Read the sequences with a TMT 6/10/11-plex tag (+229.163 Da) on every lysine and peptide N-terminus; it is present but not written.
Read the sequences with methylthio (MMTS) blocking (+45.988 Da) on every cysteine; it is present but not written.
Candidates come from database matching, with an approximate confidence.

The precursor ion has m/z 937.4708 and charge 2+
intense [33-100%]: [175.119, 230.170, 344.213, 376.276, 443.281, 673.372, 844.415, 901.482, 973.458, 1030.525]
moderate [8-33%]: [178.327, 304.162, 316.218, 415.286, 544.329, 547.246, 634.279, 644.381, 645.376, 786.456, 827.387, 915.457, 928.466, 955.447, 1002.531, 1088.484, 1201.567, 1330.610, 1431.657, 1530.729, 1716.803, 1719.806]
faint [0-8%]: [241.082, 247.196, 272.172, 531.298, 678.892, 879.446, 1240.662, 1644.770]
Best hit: NVTELN[Deamidated]EPLSNEER
Confidence in the match: firm
Modifications: deamidation on N6 | Monoisotopic mass: 1872.9268 Da | Mass error: +0.1 ppm | Share of listed intensity explained: 87% | Bonds covered: 11 of 13 | From protein: 14-3-3 protein gamma (Ywhag, P61982) | Stretches of unproven order: P8-L9, N11-E12
What each peak is: 175.12 y1; 230.17 cleaved tag; 304.16 y2; 316.22 a1; 344.21 b1; 415.29 a2; 443.28 b2; 544.33 b3; 547.25 y4; 634.28 y5; 645.38 a4; 673.37 b4; 786.46 b5; 827.39 y7-NH3; 844.42 y7; 901.48 b6; 928.47 precursor-H2O++; 955.45 y8-H2O; 973.46 y8; 1002.53 a7; 1030.53 b7; 1088.48 y9; 1201.57 y10; 1240.66 b9; 1330.61 y11; 1431.66 y12; 1530.73 y13

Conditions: The sample analysed here came from Mus musculus. Proteolytic enzyme: trypsin. Instrument = Orbitrap Fusion Lumos.